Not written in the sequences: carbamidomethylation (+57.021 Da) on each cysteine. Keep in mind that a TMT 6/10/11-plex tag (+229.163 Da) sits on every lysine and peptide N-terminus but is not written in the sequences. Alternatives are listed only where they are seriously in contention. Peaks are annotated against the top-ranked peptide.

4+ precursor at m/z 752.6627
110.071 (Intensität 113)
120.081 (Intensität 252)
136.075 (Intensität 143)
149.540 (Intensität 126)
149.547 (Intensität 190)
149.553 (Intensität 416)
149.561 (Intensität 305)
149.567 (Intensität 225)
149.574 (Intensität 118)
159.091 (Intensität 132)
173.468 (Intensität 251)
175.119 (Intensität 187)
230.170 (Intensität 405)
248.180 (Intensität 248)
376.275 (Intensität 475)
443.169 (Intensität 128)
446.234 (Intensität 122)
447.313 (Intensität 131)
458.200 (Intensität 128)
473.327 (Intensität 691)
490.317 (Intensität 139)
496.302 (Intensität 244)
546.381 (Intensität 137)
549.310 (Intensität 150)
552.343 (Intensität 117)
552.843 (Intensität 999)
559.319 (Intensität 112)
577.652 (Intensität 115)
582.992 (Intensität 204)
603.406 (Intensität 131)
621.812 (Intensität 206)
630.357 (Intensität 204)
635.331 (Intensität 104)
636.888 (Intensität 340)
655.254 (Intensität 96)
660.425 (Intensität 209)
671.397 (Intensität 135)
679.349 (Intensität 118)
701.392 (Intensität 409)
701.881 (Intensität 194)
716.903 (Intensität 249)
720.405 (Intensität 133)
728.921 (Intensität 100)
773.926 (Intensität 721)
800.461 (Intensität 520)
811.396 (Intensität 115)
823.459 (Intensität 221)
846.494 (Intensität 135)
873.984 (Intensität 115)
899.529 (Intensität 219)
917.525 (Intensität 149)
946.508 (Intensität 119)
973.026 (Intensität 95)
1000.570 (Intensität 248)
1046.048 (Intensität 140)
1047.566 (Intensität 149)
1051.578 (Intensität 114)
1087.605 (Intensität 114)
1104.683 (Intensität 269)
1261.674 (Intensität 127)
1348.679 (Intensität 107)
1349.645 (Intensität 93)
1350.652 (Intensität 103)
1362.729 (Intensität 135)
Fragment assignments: imm. F (120.081), y1 (175.119), whole tag (230.170), internal PACN (443.169), y4 (446.234), b5++ (496.302), b6++ (552.843), y5 (559.319), y6 (630.357), b8++ (636.888), y7 (701.392), b9++ (716.903), b10++ (773.926), y8 (800.461), b11++ (823.459), b12++ (873.984), y9 (899.529), y10 (1000.570), b16-H2O++ (1046.048), y11 (1087.605), b6 (1104.683), y13 (1261.674), y14 (1362.729)
Suggested sequence: EKGFAIPACNVTSSSTVVAALEAAR
Confidence in the match: firm, 99%
PTMs: only the fixed ones
Precursor error: +0.1 ppm
Matched intensity: 48%
Bond coverage: 16 of 24
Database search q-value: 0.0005
Protein match: Fructose-bisphosphate aldolase (CTHT_0050360, G0SD09)
Taxon: Chaetomium thermophilum
Measured neutral mass: 3006.622 Da

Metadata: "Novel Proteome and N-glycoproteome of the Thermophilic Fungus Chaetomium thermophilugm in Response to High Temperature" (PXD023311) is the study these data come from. Sample origin: Thermochaetoides thermophila. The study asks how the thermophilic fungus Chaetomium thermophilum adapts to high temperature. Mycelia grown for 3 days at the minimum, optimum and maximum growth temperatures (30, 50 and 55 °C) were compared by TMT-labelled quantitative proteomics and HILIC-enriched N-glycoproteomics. Conditions of this sample: strain: CGMCC 3.17990; material: mycelium; medium: CCM medium; time: 3 days growth; temperature: 30, 50 and 55 °C mixed in one TMT set; fraction: 1. Cleavage enzyme: trypsin. The instrument in this experiment was Q Exactive Plus; ions were fragmented by HCD.